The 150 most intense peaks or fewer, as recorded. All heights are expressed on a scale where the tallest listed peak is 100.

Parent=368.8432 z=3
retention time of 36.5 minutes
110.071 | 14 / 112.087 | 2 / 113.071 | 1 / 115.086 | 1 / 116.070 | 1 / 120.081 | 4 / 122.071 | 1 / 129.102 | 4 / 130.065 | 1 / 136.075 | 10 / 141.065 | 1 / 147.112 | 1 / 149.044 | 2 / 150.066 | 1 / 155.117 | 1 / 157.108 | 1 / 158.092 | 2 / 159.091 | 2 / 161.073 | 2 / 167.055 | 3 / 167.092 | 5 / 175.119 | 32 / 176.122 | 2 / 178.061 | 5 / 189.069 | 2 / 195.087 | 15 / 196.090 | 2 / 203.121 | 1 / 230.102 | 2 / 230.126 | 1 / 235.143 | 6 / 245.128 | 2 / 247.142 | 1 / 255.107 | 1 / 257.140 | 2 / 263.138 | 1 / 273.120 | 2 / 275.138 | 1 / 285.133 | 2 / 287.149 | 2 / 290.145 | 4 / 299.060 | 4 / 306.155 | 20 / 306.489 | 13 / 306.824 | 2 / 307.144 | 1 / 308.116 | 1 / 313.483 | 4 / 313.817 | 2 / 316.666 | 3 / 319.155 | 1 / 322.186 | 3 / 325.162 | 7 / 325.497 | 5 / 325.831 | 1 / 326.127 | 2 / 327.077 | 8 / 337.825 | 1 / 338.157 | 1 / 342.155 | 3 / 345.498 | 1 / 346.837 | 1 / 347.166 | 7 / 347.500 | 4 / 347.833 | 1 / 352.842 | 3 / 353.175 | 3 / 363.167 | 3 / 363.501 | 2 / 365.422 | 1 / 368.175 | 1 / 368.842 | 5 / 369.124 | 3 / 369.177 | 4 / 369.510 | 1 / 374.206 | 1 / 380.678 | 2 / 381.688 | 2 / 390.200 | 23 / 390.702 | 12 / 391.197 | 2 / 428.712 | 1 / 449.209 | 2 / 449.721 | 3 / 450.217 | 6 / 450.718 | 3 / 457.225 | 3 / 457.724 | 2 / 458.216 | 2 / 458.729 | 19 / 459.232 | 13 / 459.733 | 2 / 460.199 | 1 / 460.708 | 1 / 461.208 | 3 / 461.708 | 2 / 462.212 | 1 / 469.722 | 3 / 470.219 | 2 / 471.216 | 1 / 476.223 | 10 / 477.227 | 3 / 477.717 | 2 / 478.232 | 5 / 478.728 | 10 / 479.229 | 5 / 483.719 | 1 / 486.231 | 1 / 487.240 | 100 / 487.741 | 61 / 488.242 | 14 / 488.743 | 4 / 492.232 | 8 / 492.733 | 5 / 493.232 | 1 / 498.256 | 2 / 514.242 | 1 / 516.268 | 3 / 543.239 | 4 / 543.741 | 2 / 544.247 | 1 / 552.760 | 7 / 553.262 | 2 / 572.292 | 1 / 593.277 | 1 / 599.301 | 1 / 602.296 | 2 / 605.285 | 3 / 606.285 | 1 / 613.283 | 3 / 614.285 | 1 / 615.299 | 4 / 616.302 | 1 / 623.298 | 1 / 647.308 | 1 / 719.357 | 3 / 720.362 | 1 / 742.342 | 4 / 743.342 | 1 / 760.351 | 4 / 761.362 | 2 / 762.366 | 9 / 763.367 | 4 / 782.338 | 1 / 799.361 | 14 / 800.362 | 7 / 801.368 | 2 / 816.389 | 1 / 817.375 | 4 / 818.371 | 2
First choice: MGHFRWDR
ID confidence: confident, 99%
Elemental formula: C49H69N17O11S | Monoisotopic mass: 1103.5083 Da | Mass error: -0.5 ppm | Backbone bonds with an ion: 7 of 7 | Organism: Homo sapiens | Neutral mass: 1103.508 Da
Annotation: 110.071 = immonium H; 112.087 = immonium R-17; 120.081 = immonium F; 157.108 = y1-18; 158.092 = y1-17; 159.091 = immonium W; 161.073 = a2; 167.092 = internal-GH-28; 175.119 = y1; 176.122 = y1 isotope; 189.069 = b2; 195.087 = internal-GH; 196.090 = internal-GH isotope; 230.102 = y3-17^2; 257.140 = internal-HF-28; 273.120 = y2-17; 285.133 = internal-HF; 290.145 = y2; 306.155 = y6^3; 306.489 = y6^3 isotope; 306.824 = y6^3 2nd isotope; 308.116 = b3-18; 316.666 = y4^2; 325.162 = y7^3; 325.497 = y7^3 isotope; 325.831 = y7^3 2nd isotope; 326.127 = b3; 342.155 = internal-GHF; 363.167 = p-17^3; 363.501 = p-17^3 isotope; 368.842 = p^3; 369.177 = p^3 isotope; 369.510 = p^3 2nd isotope; 381.688 = y5-17^2; 390.200 = y5^2; 390.702 = y5^2 isotope; 449.721 = y6-18^2; 450.217 = y6-17^2; 450.718 = y6-17^2 isotope; 458.216 = y3-18; 458.729 = y6^2; 459.232 = y6^2 isotope; 459.733 = y6^2 2nd isotope; 476.223 = y3; 477.227 = y3 isotope; 478.232 = y7-18^2; 478.728 = y7-17^2; 479.229 = y7-17^2 isotope; 487.240 = y7^2; 487.741 = y7^2 isotope; 488.242 = y7^2 2nd isotope; 488.743 = y7^2 3rd isotope; 498.256 = internal-GHFR; 552.760 = p^2; 553.262 = p^2 isotope; 605.285 = internal-FRWD; 606.285 = internal-FRWD isotope; 615.299 = y4-17; 616.302 = y4-17 isotope; 762.366 = y5-17; 763.367 = y5-17 isotope

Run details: Organism of origin: Homo sapiens. The data were collected using HCD fragmentation.